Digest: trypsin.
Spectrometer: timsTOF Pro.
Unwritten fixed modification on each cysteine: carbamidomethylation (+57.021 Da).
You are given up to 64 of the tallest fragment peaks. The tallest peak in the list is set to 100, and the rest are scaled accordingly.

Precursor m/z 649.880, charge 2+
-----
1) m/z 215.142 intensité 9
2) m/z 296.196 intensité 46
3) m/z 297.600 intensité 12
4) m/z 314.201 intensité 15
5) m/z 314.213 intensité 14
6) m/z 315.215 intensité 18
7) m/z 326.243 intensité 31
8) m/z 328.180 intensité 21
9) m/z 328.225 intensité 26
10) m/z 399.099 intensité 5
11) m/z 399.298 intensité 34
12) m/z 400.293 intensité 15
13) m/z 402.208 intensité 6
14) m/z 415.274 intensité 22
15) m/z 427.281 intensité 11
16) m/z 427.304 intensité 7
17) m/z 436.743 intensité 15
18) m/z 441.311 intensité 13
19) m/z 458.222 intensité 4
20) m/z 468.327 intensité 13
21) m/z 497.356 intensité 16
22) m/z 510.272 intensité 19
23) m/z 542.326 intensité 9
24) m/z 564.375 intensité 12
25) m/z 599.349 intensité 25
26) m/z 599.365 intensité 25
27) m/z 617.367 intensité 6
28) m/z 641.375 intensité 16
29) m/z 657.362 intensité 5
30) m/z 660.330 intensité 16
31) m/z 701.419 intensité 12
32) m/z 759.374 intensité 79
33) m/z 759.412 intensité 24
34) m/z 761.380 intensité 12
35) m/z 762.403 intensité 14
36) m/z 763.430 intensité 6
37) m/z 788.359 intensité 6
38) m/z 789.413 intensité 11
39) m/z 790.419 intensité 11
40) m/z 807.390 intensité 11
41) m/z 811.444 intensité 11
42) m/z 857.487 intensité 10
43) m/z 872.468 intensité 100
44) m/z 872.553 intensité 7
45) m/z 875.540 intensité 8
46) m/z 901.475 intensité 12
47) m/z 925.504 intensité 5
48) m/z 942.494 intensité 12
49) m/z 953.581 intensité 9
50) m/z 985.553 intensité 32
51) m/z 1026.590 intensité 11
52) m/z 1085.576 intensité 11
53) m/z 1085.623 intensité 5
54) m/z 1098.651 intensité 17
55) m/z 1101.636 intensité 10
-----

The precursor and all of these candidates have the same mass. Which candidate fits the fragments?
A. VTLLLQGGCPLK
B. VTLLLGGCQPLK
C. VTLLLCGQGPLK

Final answer: C, VTLLLCGQGPLK. Matching the b and y ions to the spectrum gives 7 for A, 7 for B and 9 for C.

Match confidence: high
Identified fragments:
- y5, 542.326
- y6 +G, 599.349
- y7 +C, 759.374
- y8 +L, 872.468
- y8 2+, 436.743
- y9 +L, 985.553
- y10 +L, 1098.651
- b3 +VTL, 314.213
- b9, 942.494
- b3-H2O, 296.196
- p-NH3 2+, 641.375
- int TLL, 328.225
- int TLLL, 441.311